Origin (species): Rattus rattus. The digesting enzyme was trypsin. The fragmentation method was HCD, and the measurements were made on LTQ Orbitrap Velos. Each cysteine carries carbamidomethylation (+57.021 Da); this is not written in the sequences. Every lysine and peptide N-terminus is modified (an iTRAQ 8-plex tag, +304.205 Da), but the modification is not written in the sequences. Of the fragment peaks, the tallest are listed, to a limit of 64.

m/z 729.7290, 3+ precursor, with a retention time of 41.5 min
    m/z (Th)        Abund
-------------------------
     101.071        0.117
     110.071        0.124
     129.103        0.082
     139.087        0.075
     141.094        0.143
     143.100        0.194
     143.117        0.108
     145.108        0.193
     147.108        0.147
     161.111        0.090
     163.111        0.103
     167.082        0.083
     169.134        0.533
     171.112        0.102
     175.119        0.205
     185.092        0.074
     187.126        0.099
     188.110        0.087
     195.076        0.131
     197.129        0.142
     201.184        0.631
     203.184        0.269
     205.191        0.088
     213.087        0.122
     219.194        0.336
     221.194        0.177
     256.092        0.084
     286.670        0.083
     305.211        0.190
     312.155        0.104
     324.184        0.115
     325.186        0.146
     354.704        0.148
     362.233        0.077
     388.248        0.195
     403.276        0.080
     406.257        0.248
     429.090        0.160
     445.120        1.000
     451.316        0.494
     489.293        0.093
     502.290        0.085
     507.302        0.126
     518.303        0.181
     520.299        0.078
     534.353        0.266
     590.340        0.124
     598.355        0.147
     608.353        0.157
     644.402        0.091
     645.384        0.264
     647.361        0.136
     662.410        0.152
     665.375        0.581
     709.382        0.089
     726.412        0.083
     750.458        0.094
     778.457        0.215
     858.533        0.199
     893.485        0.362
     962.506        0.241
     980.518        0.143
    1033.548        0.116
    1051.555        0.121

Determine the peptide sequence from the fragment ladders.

The neutral mass is 2186.165 Da for the 3+ precursor at m/z 729.7290.

y series, C-terminal residue first, counted from water plus a proton (19.018):
y1 451.316: +432.298 = K(+304.21)
y2 598.355: +147.039 = M(+15.99)
y3 726.412: +128.057 = Q
MH+ minus the last y ion: 1460.76 = a stretch of undetermined residues

The b ladder begins at 1.007 (a proton) and is read from the N-terminus:
b1 406.257: +405.250 = T with the terminal +304.21
b2 507.302: +101.045 = T
b3 608.353: +101.051 = T
b4 665.375: +57.022 = G
b5 778.457: +113.082 = L/I
b6 893.485: +115.028 = D
b7 980.518: +87.033 = S
b8 1051.555: +71.037 = A

Given the precursor mass, the b ion at 1051.555 and the y ion at 726.412 break bonds that are 410.21 apart: a stretch of undetermined residues

Together the steps give TTTGLDSA[410.21]QM(ox)K, with each open stretch written as its mass. Any L could be I.

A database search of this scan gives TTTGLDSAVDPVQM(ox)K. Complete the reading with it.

The gap of 410.21 is VDPV, calculated 410.217.
Peptide mass: 2186.171 Da (calculated).

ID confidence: firm
Explained peaks:
m/z 101.071: Q immonium
m/z 305.211: intact tag
m/z 312.155: internal-VDP
m/z 325.186: internal-PVQ
m/z 406.257: b1
m/z 451.316: y1
m/z 489.293: b2-H2O
m/z 507.302: b2
m/z 534.353: y2-CH4SO
m/z 590.340: b3-H2O
m/z 598.355: y2
m/z 608.353: b3
m/z 647.361: b4-H2O
m/z 662.410: y3-CH4SO
m/z 665.375: b4
m/z 709.382: y3-NH3
m/z 726.412: y3
m/z 750.458: a5
m/z 778.457: b5
m/z 858.533: y5-CH4SO
m/z 893.485: b6
m/z 962.506: b7-H2O
m/z 980.518: b7
m/z 1033.548: b8-H2O
m/z 1051.555: b8